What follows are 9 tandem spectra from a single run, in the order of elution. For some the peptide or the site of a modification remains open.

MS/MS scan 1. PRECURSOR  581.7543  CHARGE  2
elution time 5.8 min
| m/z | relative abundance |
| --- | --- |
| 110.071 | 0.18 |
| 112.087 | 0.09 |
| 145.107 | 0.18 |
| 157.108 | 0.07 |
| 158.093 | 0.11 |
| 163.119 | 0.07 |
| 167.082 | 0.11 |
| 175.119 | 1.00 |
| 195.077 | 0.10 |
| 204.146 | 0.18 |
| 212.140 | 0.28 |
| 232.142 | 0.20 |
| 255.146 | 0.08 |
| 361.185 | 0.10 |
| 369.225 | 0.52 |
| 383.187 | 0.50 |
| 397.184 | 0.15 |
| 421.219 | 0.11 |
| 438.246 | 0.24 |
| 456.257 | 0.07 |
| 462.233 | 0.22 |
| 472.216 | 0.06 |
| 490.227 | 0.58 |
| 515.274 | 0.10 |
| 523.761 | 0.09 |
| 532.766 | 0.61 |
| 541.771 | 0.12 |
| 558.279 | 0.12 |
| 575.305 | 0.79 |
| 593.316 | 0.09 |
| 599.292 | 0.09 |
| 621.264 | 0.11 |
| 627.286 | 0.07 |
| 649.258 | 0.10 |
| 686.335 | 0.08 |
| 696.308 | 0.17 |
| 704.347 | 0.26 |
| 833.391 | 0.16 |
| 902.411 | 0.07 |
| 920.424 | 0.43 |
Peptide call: (+144.10)-SEEHS(+79.97)PPR - confident, 99%
Protein: RNA-binding protein 12B (RBM12B, Q8IXT5)
Position in protein: 250-257
Annotation: {"imm(H)": 110.07, "imm(R-NH3)": 112.09, "intact tag": 145.11, "y1-H2O": 157.11, "y1-NH3": 158.09, "y1": 175.12, "a1": 204.15, "b1": 232.14, "y2-NH3": 255.15, "b2": 361.19, "y3": 369.23, "b6-H3PO4^2": 397.18, "y4-H3PO4": 438.25, "a3": 462.23, "b3-H2O": 472.22, "b3": 490.23, "parent-H3PO4^2": 532.77, "y5-H3PO4": 575.31, "a4": 599.29, "b4": 627.29, "b5-H3PO4": 696.31, "y6-H3PO4": 704.35, "y7-H3PO4": 833.39}

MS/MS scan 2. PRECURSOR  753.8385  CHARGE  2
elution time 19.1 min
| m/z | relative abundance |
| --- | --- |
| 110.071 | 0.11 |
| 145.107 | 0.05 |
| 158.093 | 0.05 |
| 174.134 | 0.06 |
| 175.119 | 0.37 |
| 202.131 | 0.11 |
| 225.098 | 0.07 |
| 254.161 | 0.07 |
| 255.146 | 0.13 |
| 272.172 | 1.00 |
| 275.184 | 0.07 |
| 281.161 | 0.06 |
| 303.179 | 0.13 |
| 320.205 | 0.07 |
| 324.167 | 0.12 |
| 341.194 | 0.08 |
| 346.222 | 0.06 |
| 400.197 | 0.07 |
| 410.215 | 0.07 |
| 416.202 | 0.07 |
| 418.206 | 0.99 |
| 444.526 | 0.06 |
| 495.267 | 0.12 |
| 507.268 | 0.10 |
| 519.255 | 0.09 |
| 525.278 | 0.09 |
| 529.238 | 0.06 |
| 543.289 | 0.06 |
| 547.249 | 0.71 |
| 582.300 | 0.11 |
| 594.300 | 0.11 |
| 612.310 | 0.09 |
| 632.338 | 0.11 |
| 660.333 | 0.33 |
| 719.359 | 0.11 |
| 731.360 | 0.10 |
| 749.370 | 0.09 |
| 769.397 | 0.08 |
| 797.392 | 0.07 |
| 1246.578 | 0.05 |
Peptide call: (+144.10)-GTDELHSPSS(+79.97)PR - likely, 70%; alternatively (+144.10)-GTDELHS(+79.97)PSSPR - unlikely, 25%
Protein: Tumor protein p53-inducible nuclear protein 1 (TP53INP1, Q96A56)
Position in protein: 147-158
Annotation (best match): {"imm(H)": 110.07, "intact tag": 145.11, "y1-NH3": 158.09, "a1": 174.13, "y1": 175.12, "b1": 202.13, "internal HS": 225.10, "y2-H2O": 254.16, "y2-NH3": 255.15, "y2": 272.17, "a2": 275.18, "b2": 303.18, "y3-H3PO4": 341.19, "b3-H2O": 400.20, "b3": 418.21, "a4": 519.26, "y5-H3PO4": 525.28, "b4-H2O": 529.24, "b4": 547.25, "y6-H3PO4": 612.31, "a5": 632.34, "b5": 660.33, "y7-H3PO4": 749.37, "a6": 769.40, "b6": 797.39}

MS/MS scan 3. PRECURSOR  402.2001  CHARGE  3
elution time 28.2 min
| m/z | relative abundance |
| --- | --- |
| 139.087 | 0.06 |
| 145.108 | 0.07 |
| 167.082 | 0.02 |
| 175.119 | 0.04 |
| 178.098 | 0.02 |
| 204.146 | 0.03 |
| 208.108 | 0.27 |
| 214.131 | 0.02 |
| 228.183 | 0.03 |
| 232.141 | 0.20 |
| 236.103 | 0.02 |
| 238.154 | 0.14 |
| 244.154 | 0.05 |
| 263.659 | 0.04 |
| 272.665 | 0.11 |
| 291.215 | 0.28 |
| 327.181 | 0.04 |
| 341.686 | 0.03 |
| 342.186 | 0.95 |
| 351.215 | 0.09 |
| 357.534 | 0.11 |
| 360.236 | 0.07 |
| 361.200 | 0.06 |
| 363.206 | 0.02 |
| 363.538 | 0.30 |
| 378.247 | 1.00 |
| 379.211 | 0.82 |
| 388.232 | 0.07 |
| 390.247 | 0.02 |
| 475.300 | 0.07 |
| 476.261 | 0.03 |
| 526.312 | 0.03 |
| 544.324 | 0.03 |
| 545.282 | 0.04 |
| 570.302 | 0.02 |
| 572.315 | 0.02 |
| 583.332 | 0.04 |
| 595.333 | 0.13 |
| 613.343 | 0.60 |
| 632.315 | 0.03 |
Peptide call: (+144.10)-SFPSS(+79.97)PSK(+144.10) - probable, 85%; alternatively (+144.10)-SFPS(+79.97)SPSK(+144.10) - unlikely, 15%
Protein: Histone-lysine N-methyltransferase EHMT2 (EHMT2, Q96KQ7)
Position in protein: 115-122
Annotation (best match): {"intact tag": 145.11, "a1": 204.15, "b1": 232.14, "y3^2": 238.15, "y4-H3PO4^2": 272.67, "y1": 291.22, "a2": 351.22, "y2-H2O": 360.24, "b2-H2O": 361.20, "y2": 378.25, "b2": 379.21, "y3": 475.30, "b3": 476.26, "y4-H3PO4": 544.32, "b4-H2O": 545.28, "b5-H3PO4": 632.32}

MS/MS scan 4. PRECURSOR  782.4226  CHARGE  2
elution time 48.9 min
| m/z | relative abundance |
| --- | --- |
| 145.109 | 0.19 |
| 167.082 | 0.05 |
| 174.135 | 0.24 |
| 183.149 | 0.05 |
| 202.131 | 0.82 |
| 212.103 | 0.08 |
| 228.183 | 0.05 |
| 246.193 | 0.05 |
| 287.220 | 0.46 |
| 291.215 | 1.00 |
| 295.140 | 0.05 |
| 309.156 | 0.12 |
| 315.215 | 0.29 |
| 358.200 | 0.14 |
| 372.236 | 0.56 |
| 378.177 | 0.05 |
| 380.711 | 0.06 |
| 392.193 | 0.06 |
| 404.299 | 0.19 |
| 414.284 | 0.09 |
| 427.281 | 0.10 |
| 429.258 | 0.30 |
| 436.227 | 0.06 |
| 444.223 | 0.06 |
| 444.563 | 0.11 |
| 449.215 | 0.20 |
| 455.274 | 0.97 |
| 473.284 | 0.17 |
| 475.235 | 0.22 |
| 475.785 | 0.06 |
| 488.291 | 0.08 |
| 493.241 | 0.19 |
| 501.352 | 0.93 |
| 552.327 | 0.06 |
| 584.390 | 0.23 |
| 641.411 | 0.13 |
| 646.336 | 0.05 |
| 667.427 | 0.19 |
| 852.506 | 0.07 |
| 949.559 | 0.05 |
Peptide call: (+144.10)-GIGTPPNTT(+79.97)PIK(+144.10) - probable, 95%
Protein: Histone-lysine N-methyltransferase NSD2 (NSD2, O96028)
Position in protein: 107-118
Annotation: {"intact tag": 145.11, "a1": 174.14, "b1": 202.13, "internal PN": 212.10, "a2": 287.22, "y1": 291.22, "internal PPN": 309.16, "b2": 315.22, "b3": 372.24, "y2": 404.30, "b4-H2O": 455.27, "b4": 473.28, "y3": 501.35, "b5-H2O": 552.33, "y4-H3PO4": 584.39}

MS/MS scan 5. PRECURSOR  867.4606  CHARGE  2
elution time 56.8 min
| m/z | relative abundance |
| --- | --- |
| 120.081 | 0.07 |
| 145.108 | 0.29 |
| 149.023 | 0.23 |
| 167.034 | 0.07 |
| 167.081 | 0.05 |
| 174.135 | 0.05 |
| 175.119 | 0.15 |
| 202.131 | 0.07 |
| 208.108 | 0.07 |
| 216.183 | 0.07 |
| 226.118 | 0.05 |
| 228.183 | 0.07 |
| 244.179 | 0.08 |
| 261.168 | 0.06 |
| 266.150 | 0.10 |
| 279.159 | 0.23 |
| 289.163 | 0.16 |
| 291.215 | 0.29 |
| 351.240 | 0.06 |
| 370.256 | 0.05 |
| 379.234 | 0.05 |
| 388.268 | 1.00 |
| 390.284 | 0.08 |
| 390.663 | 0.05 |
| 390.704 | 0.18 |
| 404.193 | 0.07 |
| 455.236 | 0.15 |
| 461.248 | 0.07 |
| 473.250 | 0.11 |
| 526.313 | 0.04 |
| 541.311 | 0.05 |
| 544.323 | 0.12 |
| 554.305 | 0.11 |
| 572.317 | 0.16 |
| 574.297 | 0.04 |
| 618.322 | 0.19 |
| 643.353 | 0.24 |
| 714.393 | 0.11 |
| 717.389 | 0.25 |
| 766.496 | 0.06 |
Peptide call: (+144.10)-GSPSVAASS(+79.97)PPAIPK(+144.10) - likely, 75%; alternatively (+144.10)-GSPSVAAS(+79.97)SPPAIPK(+144.10) - unlikely, 20%
Protein: Zinc finger protein 592 (ZNF592, Q92610)
Position in protein: 360-374
Annotation (best match): {"intact tag": 145.11, "a1": 174.14, "b1": 202.13, "a2": 261.17, "internal PPA": 266.15, "b2": 289.16, "y1": 291.22, "y2-H2O": 370.26, "internal PPAI": 379.23, "y2": 388.27, "b4-H2O": 455.24, "b4": 473.25, "a5": 544.32, "b5-H2O": 554.31, "b5": 572.32, "b6": 643.35, "b7": 714.39, "y6": 766.50}

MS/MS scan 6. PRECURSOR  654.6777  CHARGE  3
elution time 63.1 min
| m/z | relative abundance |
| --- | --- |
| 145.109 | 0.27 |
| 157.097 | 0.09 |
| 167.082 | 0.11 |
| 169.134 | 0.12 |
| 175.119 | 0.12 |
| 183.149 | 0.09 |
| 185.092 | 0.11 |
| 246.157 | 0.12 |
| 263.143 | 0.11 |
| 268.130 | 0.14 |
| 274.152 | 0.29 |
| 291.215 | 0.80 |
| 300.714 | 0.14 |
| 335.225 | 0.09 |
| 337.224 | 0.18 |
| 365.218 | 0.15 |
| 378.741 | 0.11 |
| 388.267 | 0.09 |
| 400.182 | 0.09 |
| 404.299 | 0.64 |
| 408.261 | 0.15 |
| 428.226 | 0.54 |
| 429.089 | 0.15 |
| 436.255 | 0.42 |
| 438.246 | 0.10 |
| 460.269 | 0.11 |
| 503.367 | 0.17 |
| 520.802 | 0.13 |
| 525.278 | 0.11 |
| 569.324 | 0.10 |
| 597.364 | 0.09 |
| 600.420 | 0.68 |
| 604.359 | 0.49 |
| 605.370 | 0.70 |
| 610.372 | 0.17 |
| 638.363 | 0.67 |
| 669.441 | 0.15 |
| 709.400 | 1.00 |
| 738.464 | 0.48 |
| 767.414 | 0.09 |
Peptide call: (+144.10)-EPGPIAPSTNSS(+79.97)PVLK(+144.10) - probable, 95%
Protein: Separin (ESPL1, Q14674)
Position in protein: 1115-1130
Annotation: {"intact tag": 145.11, "internal PS-CO": 157.10, "internal PS-H2O": 167.08, "internal PS": 185.09, "a1": 246.16, "b1": 274.15, "y1": 291.22, "y4^2": 300.71, "y5-H3PO4^2": 335.23, "internal PGPI": 365.22, "y6-H3PO4^2": 378.74, "internal PSTN": 400.18, "y2": 404.30, "b3": 428.23, "internal PGPIA": 436.26, "y3": 503.37, "b4": 525.28, "y4": 600.42, "a5": 610.37, "b5": 638.36, "y5-H3PO4": 669.44, "b6": 709.40, "y5": 767.41}

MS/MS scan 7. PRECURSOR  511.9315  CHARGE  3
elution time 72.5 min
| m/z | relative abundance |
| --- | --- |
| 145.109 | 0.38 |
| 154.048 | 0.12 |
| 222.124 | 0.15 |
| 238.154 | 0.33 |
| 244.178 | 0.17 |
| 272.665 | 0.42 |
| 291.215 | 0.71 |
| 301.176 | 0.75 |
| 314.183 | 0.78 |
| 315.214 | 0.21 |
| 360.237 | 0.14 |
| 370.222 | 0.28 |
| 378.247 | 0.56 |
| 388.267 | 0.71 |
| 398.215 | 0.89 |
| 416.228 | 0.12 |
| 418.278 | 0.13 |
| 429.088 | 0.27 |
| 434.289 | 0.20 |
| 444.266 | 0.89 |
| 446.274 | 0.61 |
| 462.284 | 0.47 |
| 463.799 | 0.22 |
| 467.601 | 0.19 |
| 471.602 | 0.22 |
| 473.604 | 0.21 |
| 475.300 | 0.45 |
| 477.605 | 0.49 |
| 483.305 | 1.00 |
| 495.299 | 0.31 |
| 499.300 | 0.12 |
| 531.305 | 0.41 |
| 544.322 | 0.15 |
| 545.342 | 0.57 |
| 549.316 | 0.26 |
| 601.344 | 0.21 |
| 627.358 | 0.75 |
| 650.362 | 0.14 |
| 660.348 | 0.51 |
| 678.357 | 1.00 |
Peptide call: (+144.10)-VAFSEITS(+79.97)PSK(+144.10) - probable, 90%; alternatively (+144.10)-VAFSEIT(+79.97)SPSK(+144.10) - unlikely, 5%
Protein: Origin recognition complex subunit 1 (ORC1, Q13415)
Position in protein: 266-276
Annotation (best match): {"intact tag": 145.11, "y3^2": 238.15, "b1": 244.18, "y4-H3PO4^2": 272.67, "y1": 291.22, "b2": 315.21, "y2-H2O": 360.24, "y2": 378.25, "a3": 434.29, "b3": 462.28, "y3": 475.30, "b4-H2O": 531.31, "y4-H3PO4": 544.32, "b4": 549.32, "a5": 650.36, "b5-H2O": 660.35, "b5": 678.36}

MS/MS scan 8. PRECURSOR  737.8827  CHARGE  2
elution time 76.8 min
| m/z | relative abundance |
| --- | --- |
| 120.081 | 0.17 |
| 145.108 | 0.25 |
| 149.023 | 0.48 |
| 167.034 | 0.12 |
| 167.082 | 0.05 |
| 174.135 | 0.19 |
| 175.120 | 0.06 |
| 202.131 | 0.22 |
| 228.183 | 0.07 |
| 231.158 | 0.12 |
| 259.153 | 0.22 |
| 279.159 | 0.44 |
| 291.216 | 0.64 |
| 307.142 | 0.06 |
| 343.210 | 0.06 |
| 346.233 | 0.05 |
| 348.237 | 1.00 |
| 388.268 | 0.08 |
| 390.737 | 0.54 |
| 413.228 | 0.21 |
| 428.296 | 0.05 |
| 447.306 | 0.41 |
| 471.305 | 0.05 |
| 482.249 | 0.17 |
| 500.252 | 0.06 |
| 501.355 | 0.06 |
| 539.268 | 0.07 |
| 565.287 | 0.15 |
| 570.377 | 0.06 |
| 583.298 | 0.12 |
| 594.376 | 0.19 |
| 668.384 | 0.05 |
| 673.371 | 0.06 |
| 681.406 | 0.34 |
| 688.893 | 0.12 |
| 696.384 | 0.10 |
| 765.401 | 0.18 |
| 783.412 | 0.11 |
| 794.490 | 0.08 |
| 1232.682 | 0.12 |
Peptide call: (+144.10)-GGPGST(+79.97)LSFVGK(+144.10) - likely, 70%; alternatively (+144.10)-GGPGS(+79.97)TLSFVGK(+144.10) - unlikely, 30%
Protein: Telomerase RNA component interacting RNase (TRIR, Q9BQ61)
Position in protein: 107-118
Annotation (best match): {"imm(F)": 120.08, "intact tag": 145.11, "a1": 174.14, "b1": 202.13, "a2": 231.16, "b2": 259.15, "y1": 291.22, "y2": 348.24, "b4": 413.23, "y3": 447.31, "b5-H2O": 482.25, "b6-H3PO4": 583.30, "y4": 594.38, "y5": 681.41, "parent-H3PO4^2": 688.89, "b7-H3PO4": 696.38, "b8-H3PO4": 783.41, "y6": 794.49}

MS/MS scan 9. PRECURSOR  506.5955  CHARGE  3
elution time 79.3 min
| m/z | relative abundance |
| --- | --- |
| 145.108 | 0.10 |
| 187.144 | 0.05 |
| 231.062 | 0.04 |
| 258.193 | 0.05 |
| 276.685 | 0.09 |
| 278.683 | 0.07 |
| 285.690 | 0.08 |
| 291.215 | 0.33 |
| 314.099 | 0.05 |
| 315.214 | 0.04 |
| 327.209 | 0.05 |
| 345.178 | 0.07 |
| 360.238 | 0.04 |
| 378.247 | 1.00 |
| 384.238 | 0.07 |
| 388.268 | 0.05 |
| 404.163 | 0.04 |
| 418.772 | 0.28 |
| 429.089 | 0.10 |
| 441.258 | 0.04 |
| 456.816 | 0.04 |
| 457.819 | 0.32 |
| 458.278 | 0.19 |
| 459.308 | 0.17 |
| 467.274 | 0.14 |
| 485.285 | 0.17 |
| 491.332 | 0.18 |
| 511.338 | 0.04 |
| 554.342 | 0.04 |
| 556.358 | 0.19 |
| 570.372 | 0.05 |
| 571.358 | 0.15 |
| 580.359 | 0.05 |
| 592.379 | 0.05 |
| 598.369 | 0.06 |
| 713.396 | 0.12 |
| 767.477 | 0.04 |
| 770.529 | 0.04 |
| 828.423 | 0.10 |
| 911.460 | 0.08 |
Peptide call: (+144.10)-IGS(+79.97)TIDDTISK(+144.10) - likely, 75%; alternatively (+144.10)-IGST(+79.97)IDDTISK(+144.10) - unlikely, 25%
Protein: Clathrin interactor 1 (CLINT1, Q14677)
Position in protein: 208-218
Annotation (best match): {"intact tag": 145.11, "internal DD": 231.06, "b1": 258.19, "y1": 291.22, "b2": 315.21, "y2-H2O": 360.24, "y2": 378.25, "b3-H3PO4": 384.24, "b4-H3PO4": 485.29, "y3": 491.33, "y4": 592.38, "b5-H3PO4": 598.37, "b6-H3PO4": 713.40, "b7-H3PO4": 828.42}

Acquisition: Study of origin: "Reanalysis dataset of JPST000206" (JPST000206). Species: Homo sapiens. The sample: strain: HCT116; material: cells; extract: IMAC phosphopeptide enrichment; itraq mix: metastatic clone (116, 117) and non-metastatic parent clone (114, 115). Protease: trypsin. The data come from LTQ Orbitrap Velos.